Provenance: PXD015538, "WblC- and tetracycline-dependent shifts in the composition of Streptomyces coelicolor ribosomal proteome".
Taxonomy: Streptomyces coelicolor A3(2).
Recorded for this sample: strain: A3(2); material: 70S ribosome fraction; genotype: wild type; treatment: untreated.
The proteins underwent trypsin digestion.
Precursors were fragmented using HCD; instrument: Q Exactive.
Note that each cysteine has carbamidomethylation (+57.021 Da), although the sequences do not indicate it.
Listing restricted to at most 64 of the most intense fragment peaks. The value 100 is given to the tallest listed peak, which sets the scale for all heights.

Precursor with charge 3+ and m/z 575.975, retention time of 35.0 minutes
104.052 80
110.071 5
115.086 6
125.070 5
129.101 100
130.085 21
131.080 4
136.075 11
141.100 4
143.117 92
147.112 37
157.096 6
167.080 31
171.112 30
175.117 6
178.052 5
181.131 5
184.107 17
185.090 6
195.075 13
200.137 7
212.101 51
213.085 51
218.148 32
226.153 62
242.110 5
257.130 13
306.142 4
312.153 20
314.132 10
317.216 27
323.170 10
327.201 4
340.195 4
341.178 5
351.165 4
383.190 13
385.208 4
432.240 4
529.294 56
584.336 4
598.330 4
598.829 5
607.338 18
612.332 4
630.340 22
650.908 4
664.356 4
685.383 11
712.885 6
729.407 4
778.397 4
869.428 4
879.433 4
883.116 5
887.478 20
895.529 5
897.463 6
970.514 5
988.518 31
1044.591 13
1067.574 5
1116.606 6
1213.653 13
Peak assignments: 129.101 -> y1-H2O, 143.117 -> a2, 104.052 -> immonium M, 226.153 -> int. PK, 529.294 -> y5, 213.085 -> int. PD, 212.101 -> int. PN, 147.112 -> y1, 218.148 -> y2, 988.518 -> y10, 171.112 -> b2, 317.216 -> y3, 630.340 -> y6, 130.085 -> y1-NH3, 887.478 -> y9, 312.153 -> int. PDV, 607.338 -> y12++, 184.107 -> int. PN-CO, 383.190 -> int. PDVA, 314.132 -> int. TPD, 200.137 -> y2-H2O, 712.885 -> y14++, 185.090 -> int. PD-CO, 1116.606 -> y11, 598.829 -> y12-NH3++, 970.514 -> y10-H2O, 327.201 -> int. PKT, 584.336 -> int. PKTGTV, 432.240 -> y4, 778.397 -> y15++, 729.407 -> y7, 664.356 -> y13++, 598.330 -> y12-H2O++, 340.195 -> int. NPK, 879.433 -> b9-NH3, 612.332 -> y6-H2O
Possible peptides:
1. GLMPNPKTGTVTPDVAK (prob. 0.99)
Modified residues: none; Calculated mass: 1724.9131 Da; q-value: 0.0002; Organism: Streptomyces coelicolor; Observed mass: 1724.903 Da; Residues the ladder does not order: G1-L2, G9-T10